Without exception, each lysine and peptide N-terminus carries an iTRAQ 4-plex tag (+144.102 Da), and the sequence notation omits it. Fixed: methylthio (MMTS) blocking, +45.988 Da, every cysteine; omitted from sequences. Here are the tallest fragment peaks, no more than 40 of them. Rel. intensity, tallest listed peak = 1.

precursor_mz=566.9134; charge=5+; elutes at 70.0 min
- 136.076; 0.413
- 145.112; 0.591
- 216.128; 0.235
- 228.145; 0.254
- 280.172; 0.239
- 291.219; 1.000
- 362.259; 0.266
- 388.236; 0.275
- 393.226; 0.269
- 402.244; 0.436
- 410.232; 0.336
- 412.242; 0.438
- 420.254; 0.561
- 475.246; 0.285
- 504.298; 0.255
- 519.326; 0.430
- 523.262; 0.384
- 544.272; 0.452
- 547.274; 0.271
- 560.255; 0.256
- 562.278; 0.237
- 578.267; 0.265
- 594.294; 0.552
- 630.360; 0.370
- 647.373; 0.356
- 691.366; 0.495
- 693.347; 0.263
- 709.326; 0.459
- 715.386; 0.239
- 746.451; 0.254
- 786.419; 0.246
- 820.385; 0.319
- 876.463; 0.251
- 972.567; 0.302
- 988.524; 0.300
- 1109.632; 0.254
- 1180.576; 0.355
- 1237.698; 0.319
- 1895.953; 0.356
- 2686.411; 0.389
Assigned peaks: 136.076 (imm. Y), 280.172 (a1), 291.219 (y1), 402.244 (y2-H2O), 420.254 (y2), 519.326 (y3), 523.262 (b3), 547.274 (b8 2+), 594.294 (b4), 630.360 (y4-NH3), 647.373 (y4), 746.451 (y5), 972.567 (y7), 1180.576 (b9)
Top hit: YSQAVRDESLRPVGRPEVQVEK - 0.90
PTMs: only the fixed ones
Elemental formula: C117[13C]6H204N36[15N]2O38
Theoretical neutral mass: 2829.5341 Da
Share of listed intensity explained: 42%
Bonds covered: 10 of 21
Protein match: Trigger factor (tig, A0A179B7A1)
Protein positions: 82-103
Organism: Acidithiobacillus ferrooxidans
Measured neutral mass: 2829.531 Da

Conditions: The sample was obtained from Acidithiobacillus ferrooxidans ATCC 53993. Conditions of this sample: strain: ATCC 53993; material: cells; itraq mix: control (114), adapted to 100 mM CdSO4 (115), 60 min shock in 75 mM CdSO4 (116). Digested with trypsin. Measured on TripleTOF 5600.